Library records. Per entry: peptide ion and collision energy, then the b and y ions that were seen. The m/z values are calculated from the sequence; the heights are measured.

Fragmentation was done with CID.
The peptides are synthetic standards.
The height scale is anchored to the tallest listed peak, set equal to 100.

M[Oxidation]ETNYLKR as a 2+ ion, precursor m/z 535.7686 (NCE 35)
[175.119] 20 "y1"
[277.085] 27 "b2"
[303.214] 20 "y2"
[378.133] 13 "b3"
[397.730] 27 "y6²⁺"
[416.298] 27 "y3"
[462.251] 7 "y7²⁺"
[492.176] 13 "b4"
[579.361] 33 "y4"
[655.239] 20 "b5"
[693.404] 47 "y5"
[768.323] 13 "b6"
[794.452] 100 "y6"
[896.418] 7 "b7"
[923.495] 7 "y7"

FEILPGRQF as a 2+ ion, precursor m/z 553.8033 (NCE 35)
[277.118] 27 "b2"
[302.664] 4 "y5²⁺"
[390.202] 40 "b3"
[415.748] 3 "y7²⁺"
[471.264] 6 "b8²⁺"
[503.286] 41 "b4"
[507.267] 3 "y4"
[600.339] 2 "b5"
[604.320] 100 "y5"
[717.404] 26 "y6"
[813.462] 2 "b7"
[830.488] 19 "y7"

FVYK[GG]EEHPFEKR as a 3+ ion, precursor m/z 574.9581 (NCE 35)
[175.119] 1 "y1"
[247.144] 6 "b2"
[303.214] 3 "y2"
[338.692] 4 "y5²⁺"
[407.222] 3 "y6²⁺"
[410.207] 1 "b3"
[432.257] 1 "y3"
[471.743] 4 "y7²⁺"
[536.265] 9 "y8²⁺"
[652.345] 1 "b4"
[657.333] 8 "y9²⁺"
[676.378] 4 "y5"
[710.830] 4 "b10²⁺"
[738.865] 100 "y10²⁺"
[774.878] 2 "b11²⁺"
[781.388] 2 "b5"
[788.399] 6 "y11²⁺"
[1047.489] 1 "b7"

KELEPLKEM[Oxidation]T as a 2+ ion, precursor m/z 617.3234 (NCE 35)
[258.145] 14 "b2"
[267.101] 5 "y2"
[299.166] 2 "b5²⁺"
[319.165] 2 "y5²⁺"
[355.708] 5 "b6²⁺"
[371.229] 10 "b3"
[396.144] 10 "y3"
[484.277] 12 "b8²⁺"
[488.755] 10 "y8²⁺"
[500.271] 36 "b4"
[524.238] 14 "y4"
[553.276] 24 "y9²⁺"
[557.794] 29 "b9²⁺"
[597.324] 5 "b5"
[710.408] 10 "b6"
[734.375] 100 "y6"
[838.503] 19 "b7"
[863.418] 14 "y7"
[967.546] 10 "b8"
[976.502] 24 "y8"
[1105.545] 21 "y9"

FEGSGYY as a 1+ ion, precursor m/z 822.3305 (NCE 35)
[277.118] 8 "b2"
[334.140] 13 "b3"
[345.145] 3 "y2"
[402.166] 1 "y3"
[421.172] 4 "b4"
[478.193] 12 "b5"
[489.198] 7 "y4"
[546.219] 33 "y5"
[641.257] 100 "b6"
[675.262] 3 "y6"

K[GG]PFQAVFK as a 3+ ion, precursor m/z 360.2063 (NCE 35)
[147.113] 9 "y1"
[147.594] 1 "y2²⁺"
[170.603] 4 "b2²⁺"
[197.128] 7 "y3²⁺"
[232.647] 14 "y4²⁺"
[244.137] 6 "b3²⁺"
[294.181] 41 "y2"
[296.676] 8 "y5²⁺"
[308.166] 37 "b4²⁺"
[340.198] 35 "b2"
[343.685] 17 "b5²⁺"
[370.211] 28 "y6²⁺"
[393.250] 60 "y3"
[418.737] 19 "y7²⁺"
[464.287] 100 "y4"
[466.753] 7 "b7²⁺"
[487.266] 10 "b3"
[592.345] 9 "y5"
[615.325] 6 "b4"
[686.362] 7 "b5"
[739.414] 6 "y6"

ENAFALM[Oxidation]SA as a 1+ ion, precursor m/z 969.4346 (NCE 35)
[324.122] 10 "y3"
[437.206] 14 "y4"
[462.198] 5 "b4"
[508.244] 25 "y5"
[533.235] 16 "b5"
[646.320] 52 "b6"
[655.312] 45 "y6"
[726.349] 22 "y7"
[793.355] 100 "b7"
[880.387] 79 "b8"

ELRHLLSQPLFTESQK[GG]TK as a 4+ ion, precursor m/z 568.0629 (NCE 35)
[217.131] 1 "b5³⁺"
[243.134] 2 "b2"
[248.160] 11 "y2"
[309.682] 2 "y4²⁺"
[325.193] 10 "b5²⁺"
[326.522] 5 "b8³⁺"
[353.198] 17 "y5²⁺"
[358.873] 8 "b9³⁺"
[381.735] 28 "b6²⁺"
[396.568] 9 "b10³⁺"
[399.235] 4 "b3"
[417.719] 5 "y6²⁺"
[425.251] 6 "b7²⁺"
[431.566] 2 "y10³⁺"
[445.591] 9 "b11³⁺"
[468.243] 29 "y7²⁺"
[474.253] 15 "y11³⁺"
[479.273] 21 "b12³⁺"
[489.280] 94 "b8²⁺"
[490.298] 40 "y3"
[503.263] 2 "y12³⁺"
[522.288] 4 "b13³⁺"
[536.294] 14 "b4"
[537.806] 15 "b9²⁺"
[540.958] 2 "y13³⁺"
[541.777] 13 "y8²⁺"
[551.298] 11 "b14³⁺"
[578.653] 1 "y14³⁺"
[594.348] 100 "b10²⁺"
[598.320] 1 "y9²⁺"
[618.357] 24 "y4"
[624.339] 2 "y15³⁺"
[646.846] 32 "y10²⁺"
[649.378] 8 "b5"
[667.883] 40 "b11²⁺"
[674.697] 12 "b16³⁺"
[676.373] 5 "y16³⁺"
[705.389] 58 "y5"
[708.380] 4 "b17³⁺"
[710.875] 5 "y11²⁺"
[714.067] 6 "y17³⁺"
[718.406] 14 "b12²⁺"
[754.391] 24 "y12²⁺"
[762.462] 5 "b6"
[782.928] 15 "b13²⁺"
[810.933] 4 "y13²⁺"
[826.444] 6 "b14²⁺"
[834.432] 20 "y6"
[849.494] 1 "b7"
[867.475] 1 "y14²⁺"
[890.473] 8 "b15²⁺"
[935.479] 21 "y7"
[977.553] 5 "b8"
[1082.548] 10 "y8"

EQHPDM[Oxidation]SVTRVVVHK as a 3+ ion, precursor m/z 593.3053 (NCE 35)
[377.645] 5 "b6²⁺"
[395.167] 2 "b3"
[581.377] 100 "y5"
[586.334] 2 "y10²⁺"
[692.374] 17 "y12²⁺"
[760.904] 7 "y13²⁺"
[816.402] 8 "b14²⁺"

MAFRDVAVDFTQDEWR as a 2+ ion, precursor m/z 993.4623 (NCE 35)
[361.198] 20 "y2"
[490.241] 29 "y3"
[506.254] 5 "b4"
[605.268] 3 "y4"
[621.281] 14 "b5"
[627.303] 1 "b11²⁺"
[683.325] 1 "y11²⁺"
[720.350] 4 "b6"
[733.326] 2 "y5"
[791.387] 6 "b7"
[813.367] 1 "b14²⁺"
[818.889] 2 "y13²⁺"
[834.374] 7 "y6"
[890.455] 14 "b8"
[892.424] 3 "y14²⁺"
[906.406] 3 "b15²⁺"
[927.942] 2 "y15²⁺"
[981.442] 89 "y7"
[1005.482] 100 "b9"
[1096.469] 20 "y8"
[1152.551] 5 "b10"
[1195.538] 8 "y9"
[1253.598] 3 "b11"
[1266.575] 13 "y10"
[1365.643] 18 "y11"
[1381.657] 4 "b12"
[1480.670] 9 "y12"
[1496.684] 47 "b13"
[1625.726] 23 "b14"
[1811.806] 5 "b15"

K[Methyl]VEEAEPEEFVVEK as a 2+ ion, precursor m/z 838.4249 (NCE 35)
[276.155] 11 "y2"
[371.229] 10 "b3"
[375.224] 25 "y3"
[463.727] 2 "b8²⁺"
[474.292] 10 "y4"
[500.271] 16 "b4"
[528.248] 18 "b9²⁺"
[553.274] 3 "y9²⁺"
[571.309] 17 "b5"
[601.782] 42 "b10²⁺"
[621.361] 23 "y5"
[651.317] 20 "b11²⁺"
[700.351] 100 "b6"
[700.851] 21 "b12²⁺"
[750.403] 14 "y6"
[765.372] 2 "b13²⁺"
[797.404] 2 "b7"
[879.446] 2 "y7"
[926.447] 22 "b8"
[976.499] 92 "y8"
[1055.489] 78 "b9"
[1105.541] 21 "y9"
[1176.578] 32 "y10"
[1202.558] 63 "b10"
[1301.626] 79 "b11"
[1305.621] 23 "y11"
[1400.694] 66 "b12"
[1434.663] 21 "y12"
[1529.737] 35 "b13"
[1533.732] 9 "y13"